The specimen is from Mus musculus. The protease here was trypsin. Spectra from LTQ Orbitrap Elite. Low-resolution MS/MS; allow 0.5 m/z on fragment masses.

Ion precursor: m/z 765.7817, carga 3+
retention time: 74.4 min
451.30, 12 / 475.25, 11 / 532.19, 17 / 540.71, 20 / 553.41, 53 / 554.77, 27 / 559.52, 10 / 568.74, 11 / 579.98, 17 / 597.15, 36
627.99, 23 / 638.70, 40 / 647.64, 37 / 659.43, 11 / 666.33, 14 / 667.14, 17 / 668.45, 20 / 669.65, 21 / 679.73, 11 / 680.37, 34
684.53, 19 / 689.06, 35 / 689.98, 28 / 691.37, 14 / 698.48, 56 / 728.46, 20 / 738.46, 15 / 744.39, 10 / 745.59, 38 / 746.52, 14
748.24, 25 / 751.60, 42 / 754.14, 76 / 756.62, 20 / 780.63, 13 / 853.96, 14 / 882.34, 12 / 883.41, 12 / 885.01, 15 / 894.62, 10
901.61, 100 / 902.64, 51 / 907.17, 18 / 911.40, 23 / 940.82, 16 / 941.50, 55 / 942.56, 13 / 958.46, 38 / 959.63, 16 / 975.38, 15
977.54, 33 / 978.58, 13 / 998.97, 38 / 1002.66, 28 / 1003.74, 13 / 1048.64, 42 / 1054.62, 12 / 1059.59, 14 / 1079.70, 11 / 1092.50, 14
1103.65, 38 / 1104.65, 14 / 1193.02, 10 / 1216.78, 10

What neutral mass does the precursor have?
The value is 2294.323 Da, the product of (m/z − 1.00728) and 3.

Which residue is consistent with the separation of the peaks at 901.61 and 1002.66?
The two peaks differ by 101.05; this matches threonine (T), residue mass 101.05.

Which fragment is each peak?
y4+ = 475.25 | b9++ = 540.71 | b10++ = 597.15 | b11-H2O++ = 638.70 | b11++ = 647.64 | y17+++ or b6-H2O+ = 666.33 | b6+ = 684.53 | y6+ = 691.37 | y19+++ = 728.46 | b15++ = 853.96 | b8+ = 894.62 | y8+ = 901.61 | y8+ M+1 = 902.64 | b16++ = 911.40 | y16++ = 941.50 | b17++ = 975.38 | y17++ = 998.97 | y9+ = 1002.66 | y9+ M+1 = 1003.74 | b9+ = 1079.70 | y10+ = 1103.65 | y10+ M+1 = 1104.65 | y11+ = 1216.78

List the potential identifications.
1. LSVDLRPLK[Carbamidomethyl]ITTPLTDQTVK | 85%

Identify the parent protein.
Myosin-binding protein C, slow-type (Mybpc1, A0A571BEN1), residues 413 to 432.